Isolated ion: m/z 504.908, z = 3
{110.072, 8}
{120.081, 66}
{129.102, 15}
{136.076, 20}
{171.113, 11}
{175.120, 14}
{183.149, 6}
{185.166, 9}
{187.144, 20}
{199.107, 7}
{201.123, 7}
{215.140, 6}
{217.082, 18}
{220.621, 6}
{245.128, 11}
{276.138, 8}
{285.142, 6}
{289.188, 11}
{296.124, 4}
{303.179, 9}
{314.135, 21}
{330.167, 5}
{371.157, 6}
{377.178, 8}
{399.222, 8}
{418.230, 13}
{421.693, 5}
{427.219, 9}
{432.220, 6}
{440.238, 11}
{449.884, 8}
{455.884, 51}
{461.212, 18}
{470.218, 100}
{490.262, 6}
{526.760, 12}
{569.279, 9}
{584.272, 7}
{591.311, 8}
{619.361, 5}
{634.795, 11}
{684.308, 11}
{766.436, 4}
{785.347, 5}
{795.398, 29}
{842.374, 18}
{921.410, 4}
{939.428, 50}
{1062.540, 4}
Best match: FPTDLPGTDEHQR, 0.99
Formula: C65H97N19O23
Theoretical neutral mass: 1511.7005 Da
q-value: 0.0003
Neutral mass: 1511.702 Da
Order taken from the database: none
Explained peaks:
* 110.072 = immonium H
* 120.081 = immonium F
* 171.113 = int PT-CO
* 175.120 = y1
* 199.107 = int PT
* 217.082 = int TD
* 220.621 = y3^2+
* 245.128 = b2
* 276.138 = y4-H2O^2+
* 285.142 = y4^2+
* 296.124 = int PTD-H2O
* 303.179 = y2
* 314.135 = int PTD
* 330.167 = int TDL
* 371.157 = int PGTD
* 421.693 = y7^2+
* 427.219 = int PTDL
* 440.238 = y3
* 455.884 = y12^3+
* 461.212 = b4
* 470.218 = y8^2+
* 526.760 = y9^2+
* 569.279 = y4
* 584.272 = y10^2+
* 634.795 = y11^2+
* 684.308 = y5
* 785.347 = y6
* 842.374 = y7
* 921.410 = y8-H2O
* 939.428 = y8

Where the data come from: In terms of species, the sample is from Mus musculus. Sample details: material: brain. Proteins were subjected to digestion with trypsin. Measurements were performed with Q Exactive as the instrument.